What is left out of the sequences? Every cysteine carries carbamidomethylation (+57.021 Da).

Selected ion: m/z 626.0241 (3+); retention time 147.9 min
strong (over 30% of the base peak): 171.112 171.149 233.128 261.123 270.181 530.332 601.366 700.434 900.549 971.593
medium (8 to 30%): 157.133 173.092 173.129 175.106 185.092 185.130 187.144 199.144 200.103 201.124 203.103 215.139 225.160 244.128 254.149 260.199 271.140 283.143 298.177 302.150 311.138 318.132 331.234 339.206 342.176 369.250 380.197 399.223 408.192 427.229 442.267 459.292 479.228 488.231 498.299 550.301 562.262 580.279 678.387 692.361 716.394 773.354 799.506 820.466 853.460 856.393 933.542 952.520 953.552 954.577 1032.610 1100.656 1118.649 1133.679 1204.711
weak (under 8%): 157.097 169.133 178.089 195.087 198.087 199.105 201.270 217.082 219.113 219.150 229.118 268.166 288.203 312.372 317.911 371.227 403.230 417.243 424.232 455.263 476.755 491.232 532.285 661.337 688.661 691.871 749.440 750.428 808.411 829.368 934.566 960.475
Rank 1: GLVVEPYFATVVAAQALK - 99%
Modified residues: none; Formula: C89H142N20O24; Error: -0.1 ppm; Bond coverage: 13 of 17; Organism: Cupriavidus metallidurans; Residues the ladder does not order: G1-L2, E5-Y7, L17-K18
Peak annotations: 171.112 [b2] | 260.199 [y2] | 270.181 [b3] | 271.140 [internal-AAQ] | 331.234 [y3] | 342.176 [internal-AAQA] | 369.250 [b4] | 371.227 [internal-ATVV] | 408.192 [internal-PYF] | 442.267 [y4-NH3] | 459.292 [y4] | 479.228 [internal-PYFA] | 530.332 [y5] | 580.279 [internal-PYFAT] | 601.366 [y6] | 700.434 [y7] | 799.506 [y8] | 900.549 [y9] | 971.593 [y10] | 1100.656 [y11-H2O] | 1118.649 [y11]
Probable second peptide in the scan: TTLTAAIATVLAAKFGGAAK [z=3] - 203.103 [b2] | 403.230 [y5] | 550.301 [y6] | 820.466 [y9] | 1204.711 [y13]

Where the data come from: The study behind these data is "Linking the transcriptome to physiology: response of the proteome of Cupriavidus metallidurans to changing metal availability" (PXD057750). The sample derives from Cupriavidus metallidurans CH34. Conditions of this sample: medium: Tris-buffered mineral salt medium with sodium gluconate. The sample was digested using trypsin. Instrument and fragmentation method: Orbitrap Exploris 480, HCD.